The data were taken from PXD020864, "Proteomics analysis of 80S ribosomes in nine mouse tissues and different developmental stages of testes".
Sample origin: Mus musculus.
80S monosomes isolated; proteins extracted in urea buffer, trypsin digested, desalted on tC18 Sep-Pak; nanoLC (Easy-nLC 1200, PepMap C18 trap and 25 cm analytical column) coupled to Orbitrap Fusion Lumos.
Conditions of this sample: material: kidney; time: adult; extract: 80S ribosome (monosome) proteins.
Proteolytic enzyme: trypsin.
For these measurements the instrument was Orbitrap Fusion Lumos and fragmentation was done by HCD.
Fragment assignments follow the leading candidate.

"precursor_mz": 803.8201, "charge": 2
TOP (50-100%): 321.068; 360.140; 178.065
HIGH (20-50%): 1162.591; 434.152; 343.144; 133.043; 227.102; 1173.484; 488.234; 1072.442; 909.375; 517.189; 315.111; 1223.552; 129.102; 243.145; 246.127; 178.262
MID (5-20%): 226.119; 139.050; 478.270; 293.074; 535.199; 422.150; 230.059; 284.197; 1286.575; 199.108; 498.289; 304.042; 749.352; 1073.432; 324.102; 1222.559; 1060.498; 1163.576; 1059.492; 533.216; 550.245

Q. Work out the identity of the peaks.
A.
y3	360.140
y4	488.234
y6	749.352
y7	909.375
y8	1072.442
y9	1173.484
y10	1286.575
b2	321.068
b3	434.152
b4	535.199
b4-H2O	517.189
a1	133.043
a2	293.074
PE-CO internal	199.108
PE internal	227.102
NK internal	243.145
YC[+57.0215] internal	324.102
C[+57.0215]FN internal	422.150
C[+57.0215]FNK internal	550.245

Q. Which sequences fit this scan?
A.
#1 C[+57.0215]C[+57.0215]LTYC[+57.0215]FNKPED, probability 0.99